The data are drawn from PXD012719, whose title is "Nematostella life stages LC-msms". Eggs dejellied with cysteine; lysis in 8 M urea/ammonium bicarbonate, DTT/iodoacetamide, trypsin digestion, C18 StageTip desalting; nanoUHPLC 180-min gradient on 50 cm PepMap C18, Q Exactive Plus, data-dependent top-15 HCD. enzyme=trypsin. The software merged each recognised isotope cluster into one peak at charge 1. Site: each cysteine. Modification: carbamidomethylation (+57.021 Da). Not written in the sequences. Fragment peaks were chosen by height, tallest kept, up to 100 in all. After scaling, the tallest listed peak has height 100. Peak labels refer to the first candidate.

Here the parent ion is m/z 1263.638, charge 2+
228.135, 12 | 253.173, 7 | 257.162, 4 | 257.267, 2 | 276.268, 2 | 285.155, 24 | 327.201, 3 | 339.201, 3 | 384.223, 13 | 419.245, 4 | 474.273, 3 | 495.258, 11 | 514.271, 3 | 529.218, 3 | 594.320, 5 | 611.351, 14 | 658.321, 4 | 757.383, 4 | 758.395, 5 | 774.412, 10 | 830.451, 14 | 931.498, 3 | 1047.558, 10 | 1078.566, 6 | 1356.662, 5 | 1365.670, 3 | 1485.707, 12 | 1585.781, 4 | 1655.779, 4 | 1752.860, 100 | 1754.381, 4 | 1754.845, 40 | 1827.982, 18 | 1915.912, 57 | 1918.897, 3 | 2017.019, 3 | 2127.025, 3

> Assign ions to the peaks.
419.245	y3 +LMR
830.451	y7
931.498	y8 +T
1078.566	y9 +F
1356.662	y11 +YD
1485.707	y12 +E
1752.860	y15 +PAV
1915.912	y16 +Y
285.155	b3 +GNI
384.223	b4 +V
611.351	b6 +QV
774.412	b7 +Y
495.258	b5-NH3
594.320	b6-NH3
757.383	b7-NH3
257.162	a3
228.135	internal-NI
327.201	internal-NIV

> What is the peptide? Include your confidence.
GNIVQVYPAVEYDFTPNTVLMR
Reliability: secure

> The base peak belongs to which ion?
That peak, m/z 1752.860, is y15: the last 15 residues (PAVEYDFTPNTVLMR), charge 1+.